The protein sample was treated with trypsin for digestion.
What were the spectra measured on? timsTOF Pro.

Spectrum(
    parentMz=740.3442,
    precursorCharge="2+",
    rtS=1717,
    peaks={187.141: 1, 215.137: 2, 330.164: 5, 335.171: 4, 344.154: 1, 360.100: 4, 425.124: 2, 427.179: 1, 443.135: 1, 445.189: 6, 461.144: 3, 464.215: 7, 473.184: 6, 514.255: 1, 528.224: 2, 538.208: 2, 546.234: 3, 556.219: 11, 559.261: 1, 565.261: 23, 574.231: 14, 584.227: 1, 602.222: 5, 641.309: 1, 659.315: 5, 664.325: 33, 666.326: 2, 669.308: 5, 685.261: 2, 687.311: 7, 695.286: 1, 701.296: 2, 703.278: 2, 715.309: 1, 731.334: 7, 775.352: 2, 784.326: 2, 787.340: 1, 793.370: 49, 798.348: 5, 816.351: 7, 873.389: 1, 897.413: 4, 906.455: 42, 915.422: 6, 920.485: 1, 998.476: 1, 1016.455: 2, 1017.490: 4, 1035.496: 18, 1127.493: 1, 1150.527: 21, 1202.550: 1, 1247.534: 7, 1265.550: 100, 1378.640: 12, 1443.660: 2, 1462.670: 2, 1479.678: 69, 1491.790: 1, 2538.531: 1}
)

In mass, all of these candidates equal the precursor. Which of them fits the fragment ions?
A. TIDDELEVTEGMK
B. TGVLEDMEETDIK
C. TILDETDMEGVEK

A, that is, TIDDELEVTEGMK. Matched b and y ion counts: 18 for A, 1 for B and 3 for C.

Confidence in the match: 99%
Explained peaks: 1265.550 = y11 | 1479.678 = parent | 793.370 = y7 | 906.455 = y8 | 664.325 = y6 | 565.261 = y5 | 1150.527 = y10 | 1035.496 = y9 | 574.231 = b5 | 1378.640 = y12 | 556.219 = b5-H2O | 1247.534 = y11-H2O | 687.311 = b6 | 731.334 = parent-H2O 2+ | 816.351 = b7 | 464.215 = y4 | 445.189 = b4 | 915.422 = b8 | 473.184 = int(IDDE) | 798.348 = b7-H2O | 330.164 = b3 | 659.315 = a6 | 669.308 = b6-H2O | 360.100 = int(DDE) | 1017.490 = y9-H2O | 335.171 = y3 | 897.413 = b8-H2O | 546.234 = a5 | 775.352 = y7-H2O | 215.137 = b2 | 1127.493 = b10-H2O | 427.179 = b4-H2O | 187.141 = a2 | 1202.550 = b11